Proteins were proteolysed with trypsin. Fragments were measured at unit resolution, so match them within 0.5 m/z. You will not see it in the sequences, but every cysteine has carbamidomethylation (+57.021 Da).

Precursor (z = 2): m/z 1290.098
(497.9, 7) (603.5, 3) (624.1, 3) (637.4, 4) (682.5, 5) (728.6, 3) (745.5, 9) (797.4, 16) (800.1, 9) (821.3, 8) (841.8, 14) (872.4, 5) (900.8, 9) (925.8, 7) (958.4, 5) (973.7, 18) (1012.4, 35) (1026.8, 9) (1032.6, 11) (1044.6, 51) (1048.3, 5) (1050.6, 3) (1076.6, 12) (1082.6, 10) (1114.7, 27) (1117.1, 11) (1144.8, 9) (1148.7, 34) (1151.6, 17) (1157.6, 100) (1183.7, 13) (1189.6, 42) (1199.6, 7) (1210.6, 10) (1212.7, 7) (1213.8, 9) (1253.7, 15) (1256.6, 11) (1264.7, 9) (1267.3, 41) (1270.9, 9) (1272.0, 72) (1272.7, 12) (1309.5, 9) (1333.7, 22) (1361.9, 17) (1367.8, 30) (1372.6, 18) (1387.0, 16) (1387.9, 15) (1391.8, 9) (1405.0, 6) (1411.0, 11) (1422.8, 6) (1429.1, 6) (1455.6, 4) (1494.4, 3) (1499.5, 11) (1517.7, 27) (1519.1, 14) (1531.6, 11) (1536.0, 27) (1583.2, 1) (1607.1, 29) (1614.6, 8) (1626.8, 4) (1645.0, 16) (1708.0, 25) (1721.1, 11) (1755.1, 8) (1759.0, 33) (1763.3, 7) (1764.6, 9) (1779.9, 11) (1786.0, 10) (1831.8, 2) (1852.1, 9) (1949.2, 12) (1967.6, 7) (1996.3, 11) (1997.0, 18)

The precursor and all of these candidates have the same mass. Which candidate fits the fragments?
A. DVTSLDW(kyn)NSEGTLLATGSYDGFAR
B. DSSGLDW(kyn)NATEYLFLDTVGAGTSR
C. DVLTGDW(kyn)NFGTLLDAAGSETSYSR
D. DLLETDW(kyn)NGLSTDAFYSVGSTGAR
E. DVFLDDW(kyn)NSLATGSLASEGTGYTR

DVTSLDW(kyn)NSEGTLLATGSYDGFAR, listed as A. Matched b and y ions by option: 20 for A, 2 for B, 2 for C, 4 for D and 0 for E.

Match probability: 85%
Peak assignments: [(728.6, "y(6)"), (872.4, "y(8)"), (973.7, "y(9)"), (1044.6, "y(10)"), (1157.6, "y(11)"), (1270.9, "y(12)"), (1429.1, "y(14)"), (1645.0, "y(16)"), (1759.0, "y(17)"), (1949.2, "y(18)"), (1032.6, "y(19)^2+"), (1151.6, "b(10)"), (1309.5, "b(12)"), (1422.8, "b(13)"), (1536.0, "b(14)"), (1607.1, "b(15)"), (1708.0, "b(16)"), (1852.1, "b(18)"), (1626.8, "y(16)-H2O"), (1405.0, "b(13)-H2O"), (1997.0, "b(19)-H2O"), (603.5, "a(6)")]